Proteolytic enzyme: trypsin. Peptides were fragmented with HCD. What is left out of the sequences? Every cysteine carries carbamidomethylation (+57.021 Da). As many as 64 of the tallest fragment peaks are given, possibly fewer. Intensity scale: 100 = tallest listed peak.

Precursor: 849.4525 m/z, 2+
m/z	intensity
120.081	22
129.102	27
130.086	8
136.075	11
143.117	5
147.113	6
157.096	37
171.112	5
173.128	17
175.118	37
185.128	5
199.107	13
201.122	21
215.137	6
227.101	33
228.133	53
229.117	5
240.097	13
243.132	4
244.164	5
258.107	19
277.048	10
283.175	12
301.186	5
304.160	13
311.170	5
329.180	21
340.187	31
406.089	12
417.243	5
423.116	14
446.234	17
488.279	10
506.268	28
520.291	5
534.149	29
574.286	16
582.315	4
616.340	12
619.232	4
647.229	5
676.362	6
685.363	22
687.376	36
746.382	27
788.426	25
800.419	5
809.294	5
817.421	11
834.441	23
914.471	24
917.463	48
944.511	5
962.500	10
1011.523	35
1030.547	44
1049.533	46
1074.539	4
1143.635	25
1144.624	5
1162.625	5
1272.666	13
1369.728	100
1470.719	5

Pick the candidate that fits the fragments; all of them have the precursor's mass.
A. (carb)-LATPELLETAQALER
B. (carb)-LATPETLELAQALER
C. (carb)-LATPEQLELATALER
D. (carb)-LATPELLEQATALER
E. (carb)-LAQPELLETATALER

The answer is A.

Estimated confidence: 0.99
Marked peaks: 129.102: a1 | 157.096: b1 | 171.112: TP-CO internal | 175.118: y1 | 185.128: AL internal | 199.107: TP internal | 215.137: EL-CO internal | 227.101: PE internal | 228.133: b2 | 243.132: EL internal | 301.186: a3 | 304.160: y2 | 311.170: b3-H2O | 329.180: b3 | 340.187: PEL internal | 417.243: y3 | 488.279: y4 | 582.315: PELLE internal | 616.340: y5 | 676.362: y12-H2O^2+ | 685.363: y12^2+ | 687.376: y6 | 788.426: y7 | 917.463: y8 | 1011.523: b9 | 1030.547: y9 | 1143.635: y10 | 1272.666: y11 | 1369.728: y12